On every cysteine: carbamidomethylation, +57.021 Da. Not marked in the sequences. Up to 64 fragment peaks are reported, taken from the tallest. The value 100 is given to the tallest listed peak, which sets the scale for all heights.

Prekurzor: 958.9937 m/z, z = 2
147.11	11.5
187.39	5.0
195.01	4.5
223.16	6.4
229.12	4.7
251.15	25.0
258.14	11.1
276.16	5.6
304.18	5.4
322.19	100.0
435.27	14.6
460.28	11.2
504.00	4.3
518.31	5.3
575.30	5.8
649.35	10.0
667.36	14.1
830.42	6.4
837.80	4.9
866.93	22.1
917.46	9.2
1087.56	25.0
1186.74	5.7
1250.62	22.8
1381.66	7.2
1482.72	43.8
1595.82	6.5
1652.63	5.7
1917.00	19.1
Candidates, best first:
1. IAHLTMYGINIDDAIEK (99%)
Modifications: none
Chemical formula: C85H137N21O27S
Error: +0.8 ppm
Cleavages seen: 11 of 16
Protein match: tRNA (cytidine(56)-2'-O)-methyltransferase (NVIE_018330, A0A060HKS8)
Species: Nitrososphaera viennensis
Measured neutral mass: 1915.973 Da
Peaks accounted for: y1 (147.11) | int. HL-CO (223.16) | int. ID (229.12) | int. HL (251.15) | y2-H2O (258.14) | y2 (276.16) | b3-H2O (304.18) | b3 (322.19) | b4 (435.27) | y4 (460.28) | b5-H2O (518.31) | y5 (575.30) | b6-H2O (649.35) | b6 (667.36) | b7 (830.42) | y15(2+) (866.93) | y8 (917.46) | y10 (1087.56) | y11 (1250.62) | y12 (1381.66) | y13 (1482.72) | y14 (1595.82)

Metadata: Source organism: Nitrososphaera viennensis EN76. Experimental condition: strain: EN76; material: cells; treatment: copper limitation (TETA chelator); time: 13 days; extract: TRIzol protein extract. The digest was prepared with trypsin. Acquired on Q Exactive Plus. The peak lists were processed by MaxQuant, which moves fragments of known charge to their 1+ m/z.